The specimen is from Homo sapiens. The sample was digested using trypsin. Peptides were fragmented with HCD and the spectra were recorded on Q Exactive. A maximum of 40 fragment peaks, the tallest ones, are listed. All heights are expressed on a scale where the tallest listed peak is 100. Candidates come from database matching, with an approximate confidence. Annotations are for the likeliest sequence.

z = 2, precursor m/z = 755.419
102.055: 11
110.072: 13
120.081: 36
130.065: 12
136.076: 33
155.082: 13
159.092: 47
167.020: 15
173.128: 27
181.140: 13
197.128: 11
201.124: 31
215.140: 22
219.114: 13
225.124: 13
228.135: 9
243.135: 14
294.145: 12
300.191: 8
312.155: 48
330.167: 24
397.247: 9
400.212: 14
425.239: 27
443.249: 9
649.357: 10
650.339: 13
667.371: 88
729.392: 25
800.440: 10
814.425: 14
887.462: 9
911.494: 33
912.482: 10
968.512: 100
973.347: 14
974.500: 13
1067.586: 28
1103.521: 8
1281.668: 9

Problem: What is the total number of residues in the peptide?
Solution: Residues: 14.

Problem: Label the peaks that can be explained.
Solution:
y3 400.212
y6 667.371
y8 911.494
y9 968.512
y10 1067.586
b2 243.135
b3 330.167
b4 443.249
y6-NH3 650.339
b2-H2O 225.124
b3-H2O 312.155
b4-H2O 425.239
a1 102.055
a2 215.140
GP internal 155.082
LS-CO internal 173.128
LS internal 201.124
LN internal 228.135
SLV internal 300.191
immonium F 120.081

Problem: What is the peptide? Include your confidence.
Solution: ELSLVGPFPGLNMK(+8) (confidence 99%)

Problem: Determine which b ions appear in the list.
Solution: b2, b3 and b4.